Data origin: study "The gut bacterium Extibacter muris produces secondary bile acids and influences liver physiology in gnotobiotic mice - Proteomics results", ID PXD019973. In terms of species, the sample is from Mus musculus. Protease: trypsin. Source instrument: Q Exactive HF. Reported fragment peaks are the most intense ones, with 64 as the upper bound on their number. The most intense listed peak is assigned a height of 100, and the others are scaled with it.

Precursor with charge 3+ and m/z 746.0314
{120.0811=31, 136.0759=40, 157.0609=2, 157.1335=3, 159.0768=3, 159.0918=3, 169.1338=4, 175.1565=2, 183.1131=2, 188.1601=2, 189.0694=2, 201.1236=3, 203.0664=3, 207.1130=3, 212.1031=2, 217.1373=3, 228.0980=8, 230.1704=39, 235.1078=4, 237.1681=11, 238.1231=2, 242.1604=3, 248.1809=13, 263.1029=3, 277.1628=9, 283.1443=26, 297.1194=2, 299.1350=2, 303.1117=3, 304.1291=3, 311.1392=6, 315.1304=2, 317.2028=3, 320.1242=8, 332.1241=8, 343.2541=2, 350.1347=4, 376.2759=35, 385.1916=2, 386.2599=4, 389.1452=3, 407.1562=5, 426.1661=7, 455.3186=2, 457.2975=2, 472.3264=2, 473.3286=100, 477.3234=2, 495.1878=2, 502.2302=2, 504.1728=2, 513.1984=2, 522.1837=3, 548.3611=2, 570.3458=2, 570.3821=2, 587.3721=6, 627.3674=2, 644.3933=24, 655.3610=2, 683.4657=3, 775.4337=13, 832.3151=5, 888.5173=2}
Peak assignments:
- F immonium, 120.0811
- Y immonium, 136.0759
- internal-SA, 159.0768
- internal-LS-H2O, 183.1131
- internal-MG, 189.0694
- internal-LS, 201.1236
- internal-DS, 203.0664
- internal-SF-CO, 207.1130
- internal-NP, 212.1031
- tag ion, 230.1704
- internal-SF, 235.1078
- y2++, 237.1681
- internal-FD, 263.1029
- a2, 283.1443
- internal-MGN, 303.1117
- b2, 311.1392
- internal-FGD, 320.1242
- internal-FDS-H2O, 332.1241
- internal-FDS, 350.1347
- y1, 376.2759
- internal-DSFG, 407.1562
- b3, 426.1661
- y2-H2O, 455.3186
- y2, 473.3286
- b4-H2O, 495.1878
- b4, 513.1984
- y3-NH3, 570.3458
- y3, 587.3721
- y4-NH3, 627.3674
- y4, 644.3933
- y5, 775.4337
- b7, 832.3151
- y6, 888.5173
Top candidate: YFDSFGDLSSASAIMGNPK(tmt) (confidence 0.99)
PTMs: a TMT 6/10/11-plex tag on K19
Share of listed intensity explained: 80%
Backbone bonds with an ion: 10 of 18